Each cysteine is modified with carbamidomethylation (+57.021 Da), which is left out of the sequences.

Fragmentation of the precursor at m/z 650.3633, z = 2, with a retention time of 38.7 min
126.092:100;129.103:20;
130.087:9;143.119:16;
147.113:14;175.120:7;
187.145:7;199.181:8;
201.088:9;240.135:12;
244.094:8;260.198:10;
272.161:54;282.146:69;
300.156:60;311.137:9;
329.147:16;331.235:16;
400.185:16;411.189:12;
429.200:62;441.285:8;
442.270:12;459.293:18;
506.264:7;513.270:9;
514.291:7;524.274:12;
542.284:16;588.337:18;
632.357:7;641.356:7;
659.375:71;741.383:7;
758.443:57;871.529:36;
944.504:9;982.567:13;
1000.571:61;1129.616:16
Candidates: {"[+42.0106]-KEELVAEQALK": "50%", "[+42.0106]-KEELVAEQAIK": "50%"}
The sequence fits with Ile and with Leu.
Measured neutral mass: 1298.712 Da
Fragment annotation, taking the likeliest candidate:
126.092:100 "n/a";129.103:20 "y1-H2O";
130.087:9 "y1-NH3";143.119:16 "a1";
147.113:14 "y1";175.120:7 "n/a";
187.145:7 "n/a";199.181:8 "n/a";
201.088:9 "int. AE";240.135:12 "n/a";
244.094:8 "n/a";260.198:10 "y2";
272.161:54 "a2";282.146:69 "b2-H2O";
300.156:60 "b2";311.137:9 "int. AEQ-H2O";
329.147:16 "int. AEQ";331.235:16 "y3";
400.185:16 "int. AEQA";411.189:12 "b3-H2O";
429.200:62 "b3";441.285:8 "y4-H2O";
442.270:12 "y4-NH3";459.293:18 "y4";
506.264:7 "n/a";513.270:9 "n/a";
514.291:7 "a4";524.274:12 "b4-H2O";
542.284:16 "b4";588.337:18 "y5";
632.357:7 "n/a";641.356:7 "b5";
659.375:71 "y6";741.383:7 "n/a";
758.443:57 "y7";871.529:36 "y8";
944.504:9 "n/a";982.567:13 "y9-H2O";
1000.571:61 "y9";1129.616:16 "y10"

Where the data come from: The material is from Homo sapiens. Enzyme: trypsin. The experiment used HCD for fragmentation.